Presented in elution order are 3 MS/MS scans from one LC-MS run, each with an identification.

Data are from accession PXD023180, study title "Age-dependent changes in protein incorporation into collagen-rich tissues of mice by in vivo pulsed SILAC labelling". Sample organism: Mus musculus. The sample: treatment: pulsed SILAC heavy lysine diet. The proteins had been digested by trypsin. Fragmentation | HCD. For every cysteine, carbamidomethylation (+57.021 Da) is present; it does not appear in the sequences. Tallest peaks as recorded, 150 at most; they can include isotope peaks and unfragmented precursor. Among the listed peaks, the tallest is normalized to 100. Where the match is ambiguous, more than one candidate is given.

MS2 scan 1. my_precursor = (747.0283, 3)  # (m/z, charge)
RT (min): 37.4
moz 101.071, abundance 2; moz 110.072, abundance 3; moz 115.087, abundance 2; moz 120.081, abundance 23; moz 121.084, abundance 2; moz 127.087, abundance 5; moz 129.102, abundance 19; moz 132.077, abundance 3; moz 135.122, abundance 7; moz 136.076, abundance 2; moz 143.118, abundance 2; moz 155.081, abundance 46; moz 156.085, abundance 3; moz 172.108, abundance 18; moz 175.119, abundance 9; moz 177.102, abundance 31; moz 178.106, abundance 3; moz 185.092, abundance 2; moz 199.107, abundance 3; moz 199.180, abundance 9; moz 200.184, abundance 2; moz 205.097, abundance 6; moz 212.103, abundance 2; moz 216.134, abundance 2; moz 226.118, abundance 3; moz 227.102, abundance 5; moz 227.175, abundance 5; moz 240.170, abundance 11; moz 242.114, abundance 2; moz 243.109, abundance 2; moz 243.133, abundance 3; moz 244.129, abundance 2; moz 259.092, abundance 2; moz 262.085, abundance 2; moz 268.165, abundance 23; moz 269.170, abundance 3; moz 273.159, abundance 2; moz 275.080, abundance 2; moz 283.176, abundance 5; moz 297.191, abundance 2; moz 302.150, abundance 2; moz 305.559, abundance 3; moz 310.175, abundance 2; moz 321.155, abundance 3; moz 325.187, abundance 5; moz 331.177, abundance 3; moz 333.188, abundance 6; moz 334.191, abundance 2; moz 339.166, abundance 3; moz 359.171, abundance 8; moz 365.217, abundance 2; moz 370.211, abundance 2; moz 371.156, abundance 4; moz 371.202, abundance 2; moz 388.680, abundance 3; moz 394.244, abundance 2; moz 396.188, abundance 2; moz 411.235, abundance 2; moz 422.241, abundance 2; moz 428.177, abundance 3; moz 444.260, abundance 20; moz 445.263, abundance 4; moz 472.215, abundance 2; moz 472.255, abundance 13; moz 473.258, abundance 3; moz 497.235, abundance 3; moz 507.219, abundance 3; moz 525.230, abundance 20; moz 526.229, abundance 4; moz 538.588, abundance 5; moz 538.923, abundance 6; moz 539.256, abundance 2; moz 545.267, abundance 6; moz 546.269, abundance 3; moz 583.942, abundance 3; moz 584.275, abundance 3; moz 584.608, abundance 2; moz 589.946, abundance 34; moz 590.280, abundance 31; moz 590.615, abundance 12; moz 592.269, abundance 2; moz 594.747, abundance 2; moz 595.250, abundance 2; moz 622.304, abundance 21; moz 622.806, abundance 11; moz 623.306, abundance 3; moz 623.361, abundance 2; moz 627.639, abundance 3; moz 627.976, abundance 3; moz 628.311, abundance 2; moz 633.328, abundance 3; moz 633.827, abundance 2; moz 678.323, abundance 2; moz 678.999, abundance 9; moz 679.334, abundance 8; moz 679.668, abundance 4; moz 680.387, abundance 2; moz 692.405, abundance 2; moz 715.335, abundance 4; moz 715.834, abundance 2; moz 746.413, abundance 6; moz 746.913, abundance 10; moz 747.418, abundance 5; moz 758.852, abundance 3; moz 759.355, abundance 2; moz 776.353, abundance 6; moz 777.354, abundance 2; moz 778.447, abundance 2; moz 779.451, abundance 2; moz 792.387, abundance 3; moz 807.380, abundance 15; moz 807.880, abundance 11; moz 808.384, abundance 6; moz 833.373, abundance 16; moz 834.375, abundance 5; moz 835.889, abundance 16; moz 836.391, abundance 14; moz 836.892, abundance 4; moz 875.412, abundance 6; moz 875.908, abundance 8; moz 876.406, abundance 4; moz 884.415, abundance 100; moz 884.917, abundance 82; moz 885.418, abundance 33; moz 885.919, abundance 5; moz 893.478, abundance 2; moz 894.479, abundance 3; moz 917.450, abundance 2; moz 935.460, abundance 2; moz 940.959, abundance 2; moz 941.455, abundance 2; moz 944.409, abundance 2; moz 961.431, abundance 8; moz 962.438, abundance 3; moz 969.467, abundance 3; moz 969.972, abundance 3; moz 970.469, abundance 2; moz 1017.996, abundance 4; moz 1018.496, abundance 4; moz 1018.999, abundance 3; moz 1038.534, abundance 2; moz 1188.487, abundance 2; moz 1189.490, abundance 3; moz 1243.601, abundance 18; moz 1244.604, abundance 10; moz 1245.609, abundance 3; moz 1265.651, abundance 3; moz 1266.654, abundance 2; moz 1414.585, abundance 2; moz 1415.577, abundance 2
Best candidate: GFPGLPGPSGEPGKQGPSGSSGER, confident
Monoisotopic mass: 2238.0665 Da | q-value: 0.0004
Annotated peaks:
m/z 175.119: y1
m/z 592.269: y6
m/z 776.353: y8
m/z 388.680: y8 2+
m/z 833.373: y9
m/z 961.431: y10
m/z 545.267: y11 2+
m/z 1243.601: y13
m/z 622.304: y13 2+
m/z 715.335: y15 2+
m/z 758.852: y16 2+
m/z 807.380: y17 2+
m/z 835.889: y18 2+
m/z 884.415: y19 2+
m/z 940.959: y20 2+
m/z 969.467: y21 2+
m/z 1017.996: y22 2+
m/z 678.999: y22 3+
m/z 205.097: b2
m/z 302.150: b3
m/z 359.171: b4
m/z 472.255: b5
m/z 944.409: y10-NH3
m/z 472.215: y10-H2O 2+
m/z 875.412: y19-H2O 2+
m/z 875.908: y19-NH3 2+
m/z 177.102: a2
m/z 331.177: a4
m/z 444.260: a5
m/z 127.087: PG-CO internal
m/z 155.081: PG internal
m/z 185.092: PS internal
m/z 199.107: EP-CO internal
m/z 227.102: EP internal
m/z 242.114: GPS internal
m/z 268.165: PGL internal
m/z 283.176: PGK internal
m/z 325.187: GLPG internal
m/z 339.166: PGPS internal
m/z 365.217: PGLP internal
m/z 371.156: PSGE internal
m/z 371.202: GKQG internal
m/z 396.188: PGPSG internal
m/z 411.235: PGKQ internal
m/z 422.241: PGLPG internal
m/z 525.230: PGPSGE internal
m/z 101.071: imm. Q
m/z 120.081: imm. F
m/z 121.084: imm. F isotope
m/z 156.085: PG internal isotope
m/z 178.106: a2 isotope
m/z 269.170: PGL internal isotope
m/z 445.263: a5 isotope
m/z 473.258: b5 isotope
m/z 526.229: PGPSGE internal isotope
m/z 622.806: y13 2+ isotope
m/z 623.306: y13 2+ 2nd isotope
m/z 679.334: y22 3+ isotope
m/z 679.668: y22 3+ 2nd isotope
m/z 715.834: y15 2+ isotope
m/z 759.355: y16 2+ isotope
m/z 777.354: y8 isotope
m/z 807.880: y17 2+ isotope
m/z 808.384: y17 2+ 2nd isotope
m/z 834.375: y9 isotope
m/z 836.391: y18 2+ isotope
m/z 836.892: y18 2+ 2nd isotope
m/z 876.406: y19-NH3 2+ isotope
m/z 884.917: y19 2+ isotope
m/z 885.418: y19 2+ 2nd isotope
m/z 885.919: y19 2+ 3rd isotope
m/z 941.455: y20 2+ isotope
m/z 962.438: y10 isotope
m/z 969.972: y21 2+ isotope
m/z 970.469: y21 2+ 2nd isotope
m/z 1018.496: y22 2+ isotope
m/z 1018.999: y22 2+ 2nd isotope
m/z 1244.604: y13 isotope
m/z 1245.609: y13 2nd isotope

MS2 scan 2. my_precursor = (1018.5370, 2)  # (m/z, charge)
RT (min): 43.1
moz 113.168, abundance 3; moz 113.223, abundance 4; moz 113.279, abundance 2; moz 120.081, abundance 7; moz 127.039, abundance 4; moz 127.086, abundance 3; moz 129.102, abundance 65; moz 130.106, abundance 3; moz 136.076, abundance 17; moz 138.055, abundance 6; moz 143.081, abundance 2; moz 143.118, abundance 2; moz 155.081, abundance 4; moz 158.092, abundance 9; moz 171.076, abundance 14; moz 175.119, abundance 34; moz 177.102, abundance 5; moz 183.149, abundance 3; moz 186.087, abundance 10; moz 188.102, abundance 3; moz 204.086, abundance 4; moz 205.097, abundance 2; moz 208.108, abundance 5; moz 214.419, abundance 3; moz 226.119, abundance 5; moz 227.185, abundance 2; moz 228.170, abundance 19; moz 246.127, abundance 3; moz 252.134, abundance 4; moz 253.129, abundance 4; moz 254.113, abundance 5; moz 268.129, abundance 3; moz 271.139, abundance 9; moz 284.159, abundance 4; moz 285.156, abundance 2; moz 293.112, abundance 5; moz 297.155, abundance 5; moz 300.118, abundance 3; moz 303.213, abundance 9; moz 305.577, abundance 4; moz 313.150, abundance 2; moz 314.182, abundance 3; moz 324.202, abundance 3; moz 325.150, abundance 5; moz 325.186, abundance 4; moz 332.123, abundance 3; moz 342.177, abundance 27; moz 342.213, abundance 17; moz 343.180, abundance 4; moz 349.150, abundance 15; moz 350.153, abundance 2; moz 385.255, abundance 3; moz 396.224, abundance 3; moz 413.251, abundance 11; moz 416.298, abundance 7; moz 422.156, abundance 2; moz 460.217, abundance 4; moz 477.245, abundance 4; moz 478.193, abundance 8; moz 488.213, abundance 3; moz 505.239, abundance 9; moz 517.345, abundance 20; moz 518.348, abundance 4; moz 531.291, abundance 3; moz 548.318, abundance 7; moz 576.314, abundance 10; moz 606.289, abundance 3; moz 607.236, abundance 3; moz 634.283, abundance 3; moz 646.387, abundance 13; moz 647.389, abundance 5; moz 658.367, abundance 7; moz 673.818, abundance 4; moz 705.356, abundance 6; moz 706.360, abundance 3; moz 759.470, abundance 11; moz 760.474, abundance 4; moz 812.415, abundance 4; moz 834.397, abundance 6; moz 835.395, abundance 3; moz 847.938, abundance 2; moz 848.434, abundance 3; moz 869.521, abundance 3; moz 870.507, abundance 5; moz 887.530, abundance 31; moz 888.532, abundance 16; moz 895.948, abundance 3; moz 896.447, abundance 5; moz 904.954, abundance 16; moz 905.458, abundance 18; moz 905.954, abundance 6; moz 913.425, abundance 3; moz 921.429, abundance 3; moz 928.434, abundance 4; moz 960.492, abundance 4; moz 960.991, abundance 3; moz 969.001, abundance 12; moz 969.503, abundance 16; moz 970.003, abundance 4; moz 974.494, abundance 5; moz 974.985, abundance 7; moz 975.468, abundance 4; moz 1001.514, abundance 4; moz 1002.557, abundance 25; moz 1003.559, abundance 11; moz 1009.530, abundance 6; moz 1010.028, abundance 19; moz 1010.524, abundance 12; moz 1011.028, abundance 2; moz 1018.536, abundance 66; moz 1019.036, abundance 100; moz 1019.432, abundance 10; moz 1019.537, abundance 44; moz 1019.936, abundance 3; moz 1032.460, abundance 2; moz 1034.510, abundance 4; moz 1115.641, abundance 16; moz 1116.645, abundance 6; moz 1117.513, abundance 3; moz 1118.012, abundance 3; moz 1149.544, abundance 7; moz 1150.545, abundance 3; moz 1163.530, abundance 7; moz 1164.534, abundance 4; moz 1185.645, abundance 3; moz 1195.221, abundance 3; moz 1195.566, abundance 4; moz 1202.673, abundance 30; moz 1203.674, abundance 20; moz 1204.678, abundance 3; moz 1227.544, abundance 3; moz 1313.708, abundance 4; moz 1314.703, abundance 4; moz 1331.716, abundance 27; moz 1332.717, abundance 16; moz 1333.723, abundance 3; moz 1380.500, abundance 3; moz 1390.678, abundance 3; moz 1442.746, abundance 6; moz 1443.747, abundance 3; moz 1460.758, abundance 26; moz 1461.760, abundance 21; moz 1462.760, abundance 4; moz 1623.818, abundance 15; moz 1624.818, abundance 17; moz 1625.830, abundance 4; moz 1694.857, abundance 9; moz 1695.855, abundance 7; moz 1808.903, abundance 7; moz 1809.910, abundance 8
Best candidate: VKNAYEESLDQLETLKR, confident
Monoisotopic mass: 2035.0586 Da | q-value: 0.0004
Annotated peaks:
m/z 175.119: y1
m/z 303.213: y2
m/z 416.298: y3
m/z 517.345: y4
m/z 646.387: y5
m/z 759.470: y6
m/z 887.530: y7
m/z 1002.557: y8
m/z 1115.641: y9
m/z 1202.673: y10
m/z 1331.716: y11
m/z 1460.758: y12
m/z 1623.818: y13
m/z 812.415: y13 2+
m/z 1694.857: y14
m/z 847.938: y14 2+
m/z 1808.903: y15
m/z 904.954: y15 2+
m/z 969.001: y16 2+
m/z 228.170: b2
m/z 342.213: b3
m/z 413.251: b4
m/z 576.314: b5
m/z 705.356: b6
m/z 834.397: b7
m/z 921.429: b8
m/z 1034.510: b9
m/z 1149.544: b10
m/z 1390.678: b12
m/z 158.092: y1-NH3
m/z 869.521: y7-H2O
m/z 870.507: y7-NH3
m/z 1185.645: y10-NH3
m/z 1313.708: y11-H2O
m/z 1442.746: y12-H2O
m/z 895.948: y15-H2O 2+
m/z 896.447: y15-NH3 2+
m/z 960.492: y16-NH3 2+
m/z 324.202: b3-H2O
m/z 325.186: b3-NH3
m/z 396.224: b4-NH3
m/z 385.255: a4
m/z 548.318: a5
m/z 1009.530: parent-H2O 2+
m/z 1010.028: parent-NH3 2+
m/z 1018.536: parent 2+
m/z 186.087: NA internal
m/z 293.112: YE internal
m/z 314.182: KNA internal
m/z 349.150: NAY internal
m/z 422.156: YEE internal
m/z 477.245: KNAY internal
m/z 478.193: NAYE internal
m/z 136.076: imm. Y
m/z 350.153: NAY internal isotope
m/z 518.348: y4 isotope
m/z 647.389: y5 isotope
m/z 706.360: b6 isotope
m/z 760.474: y6 isotope
m/z 835.395: b7 isotope
m/z 848.434: y14 2+ isotope
m/z 888.532: y7 isotope
m/z 905.458: y15 2+ isotope
m/z 905.954: y15 2+ 2nd isotope
m/z 960.991: y16-NH3 2+ isotope
m/z 969.503: y16 2+ isotope
m/z 970.003: y16 2+ 2nd isotope
m/z 1003.559: y8 isotope
m/z 1010.524: parent-NH3 2+ isotope
m/z 1011.028: parent-NH3 2+ 2nd isotope
m/z 1019.036: parent 2+ isotope
m/z 1019.537: parent 2+ 2nd isotope
m/z 1116.645: y9 isotope
m/z 1150.545: b10 isotope
m/z 1203.674: y10 isotope
m/z 1204.678: y10 2nd isotope
m/z 1314.703: y11-H2O isotope
m/z 1332.717: y11 isotope
m/z 1333.723: y11 2nd isotope
m/z 1443.747: y12-H2O isotope
m/z 1461.760: y12 isotope
m/z 1462.760: y12 2nd isotope
m/z 1624.818: y13 isotope
m/z 1625.830: y13 2nd isotope
m/z 1695.855: y14 isotope
m/z 1809.910: y15 isotope

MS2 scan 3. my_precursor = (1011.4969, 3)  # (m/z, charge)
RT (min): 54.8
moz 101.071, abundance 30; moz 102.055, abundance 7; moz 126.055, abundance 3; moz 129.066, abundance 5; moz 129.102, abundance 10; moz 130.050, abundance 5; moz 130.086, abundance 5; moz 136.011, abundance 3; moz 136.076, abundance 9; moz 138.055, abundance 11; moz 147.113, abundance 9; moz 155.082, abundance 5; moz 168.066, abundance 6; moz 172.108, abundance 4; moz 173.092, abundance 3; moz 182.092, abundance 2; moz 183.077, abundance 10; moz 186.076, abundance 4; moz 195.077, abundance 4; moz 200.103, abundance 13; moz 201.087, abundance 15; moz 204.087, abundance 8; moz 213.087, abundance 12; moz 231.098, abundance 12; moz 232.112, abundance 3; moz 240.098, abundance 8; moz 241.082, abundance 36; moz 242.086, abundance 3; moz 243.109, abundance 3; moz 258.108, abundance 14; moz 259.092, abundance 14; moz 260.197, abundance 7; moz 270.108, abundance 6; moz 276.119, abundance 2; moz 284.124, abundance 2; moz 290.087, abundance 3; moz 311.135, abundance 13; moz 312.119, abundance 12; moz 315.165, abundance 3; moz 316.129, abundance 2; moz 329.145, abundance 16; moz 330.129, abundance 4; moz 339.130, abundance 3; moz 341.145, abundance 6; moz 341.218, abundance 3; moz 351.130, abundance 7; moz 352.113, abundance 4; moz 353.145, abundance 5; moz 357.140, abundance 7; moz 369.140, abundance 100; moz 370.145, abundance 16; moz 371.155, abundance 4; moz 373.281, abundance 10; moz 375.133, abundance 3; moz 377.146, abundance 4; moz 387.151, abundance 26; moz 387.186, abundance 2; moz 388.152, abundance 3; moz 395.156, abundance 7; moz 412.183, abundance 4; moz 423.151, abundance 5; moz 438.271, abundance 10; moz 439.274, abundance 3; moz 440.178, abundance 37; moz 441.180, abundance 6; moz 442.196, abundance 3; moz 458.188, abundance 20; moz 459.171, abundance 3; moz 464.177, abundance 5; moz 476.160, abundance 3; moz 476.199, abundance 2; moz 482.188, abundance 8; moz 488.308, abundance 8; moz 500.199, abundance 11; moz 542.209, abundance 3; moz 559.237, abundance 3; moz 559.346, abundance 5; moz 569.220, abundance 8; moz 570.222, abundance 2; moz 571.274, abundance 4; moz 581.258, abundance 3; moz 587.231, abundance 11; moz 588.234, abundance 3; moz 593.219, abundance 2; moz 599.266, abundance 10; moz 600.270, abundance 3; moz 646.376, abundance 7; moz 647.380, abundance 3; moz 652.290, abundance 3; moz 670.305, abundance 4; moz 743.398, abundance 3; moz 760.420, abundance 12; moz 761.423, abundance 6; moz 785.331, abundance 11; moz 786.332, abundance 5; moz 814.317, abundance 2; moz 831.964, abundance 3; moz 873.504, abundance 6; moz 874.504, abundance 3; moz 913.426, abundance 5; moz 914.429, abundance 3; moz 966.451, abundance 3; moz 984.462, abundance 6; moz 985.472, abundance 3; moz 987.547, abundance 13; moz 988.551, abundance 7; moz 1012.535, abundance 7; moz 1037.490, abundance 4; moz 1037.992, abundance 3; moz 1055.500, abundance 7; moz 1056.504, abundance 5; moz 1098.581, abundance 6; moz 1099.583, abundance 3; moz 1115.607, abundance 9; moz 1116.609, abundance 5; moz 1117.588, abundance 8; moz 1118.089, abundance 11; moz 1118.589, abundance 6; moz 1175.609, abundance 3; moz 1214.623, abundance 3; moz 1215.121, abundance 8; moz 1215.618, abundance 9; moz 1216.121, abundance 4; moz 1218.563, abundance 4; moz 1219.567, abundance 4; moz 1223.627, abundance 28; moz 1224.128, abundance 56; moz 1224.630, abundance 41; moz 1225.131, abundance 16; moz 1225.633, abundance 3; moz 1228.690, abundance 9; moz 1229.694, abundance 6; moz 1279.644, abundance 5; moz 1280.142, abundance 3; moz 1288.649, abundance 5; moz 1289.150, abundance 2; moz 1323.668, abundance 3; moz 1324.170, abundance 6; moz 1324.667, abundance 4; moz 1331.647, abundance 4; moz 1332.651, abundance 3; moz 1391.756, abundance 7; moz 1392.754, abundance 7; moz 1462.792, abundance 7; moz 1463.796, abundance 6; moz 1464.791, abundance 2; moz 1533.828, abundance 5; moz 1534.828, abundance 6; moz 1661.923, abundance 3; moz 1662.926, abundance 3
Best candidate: EEQAEPDGTEVADKAAYLQNLNSADLLK, confident
Monoisotopic mass: 3031.4622 Da | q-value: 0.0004
Annotated peaks:
m/z 147.113: y1
m/z 260.197: y2
m/z 373.281: y3
m/z 488.308: y4
m/z 559.346: y5
m/z 646.376: y6
m/z 760.420: y7
m/z 873.504: y8
m/z 987.547: y9
m/z 1115.607: y10
m/z 1228.690: y11
m/z 1391.756: y12
m/z 1462.792: y13
m/z 1533.828: y14
m/z 1661.923: y15
m/z 1117.588: y21 2+
m/z 1223.627: y23 2+
m/z 1323.668: y25 2+
m/z 259.092: b2
m/z 387.151: b3
m/z 458.188: b4
m/z 587.231: b5
m/z 129.102: y1-H2O
m/z 130.086: y1-NH3
m/z 743.398: y7-NH3
m/z 1098.581: y10-NH3
m/z 1214.623: y23-H2O 2+
m/z 1215.121: y23-NH3 2+
m/z 1279.644: y24-NH3 2+
m/z 241.082: b2-H2O
m/z 369.140: b3-H2O
m/z 440.178: b4-H2O
m/z 569.220: b5-H2O
m/z 102.055: a1
m/z 231.098: a2
m/z 559.237: a5
m/z 172.108: QA-CO internal
m/z 173.092: AE-CO internal
m/z 183.077: AE-H2O internal
m/z 200.103: QA internal
m/z 201.087: AE internal
m/z 213.087: PD internal
m/z 240.098: EQ-H2O internal
m/z 243.109: QN internal
m/z 258.108: EQ internal
m/z 270.108: PDG internal
m/z 311.135: EQA-H2O internal
m/z 315.165: ADK internal
m/z 329.145: EQA internal
m/z 371.155: PDGT internal
m/z 387.186: GTEV internal
m/z 500.199: PDGTE internal
m/z 599.266: PDGTEV internal
m/z 101.071: imm. Q
m/z 136.076: imm. Y
m/z 242.086: b2-H2O isotope
m/z 370.145: b3-H2O isotope
m/z 388.152: b3 isotope
m/z 441.180: b4-H2O isotope
m/z 570.222: b5-H2O isotope
m/z 588.234: b5 isotope
m/z 600.270: PDGTEV internal isotope
m/z 647.380: y6 isotope
m/z 761.423: y7 isotope
m/z 874.504: y8 isotope
m/z 988.551: y9 isotope
m/z 1099.583: y10-NH3 isotope
m/z 1116.609: y10 isotope
m/z 1118.089: y21 2+ isotope
m/z 1118.589: y21 2+ 2nd isotope
m/z 1215.618: y23-NH3 2+ isotope
m/z 1216.121: y23-NH3 2+ 2nd isotope
m/z 1224.128: y23 2+ isotope
m/z 1224.630: y23 2+ 2nd isotope
m/z 1225.131: y23 2+ 3rd isotope
m/z 1229.694: y11 isotope
m/z 1280.142: y24-NH3 2+ isotope
m/z 1324.170: y25 2+ isotope
m/z 1324.667: y25 2+ 2nd isotope
m/z 1392.754: y12 isotope
m/z 1463.796: y13 isotope
m/z 1464.791: y13 2nd isotope
m/z 1534.828: y14 isotope
m/z 1662.926: y15 isotope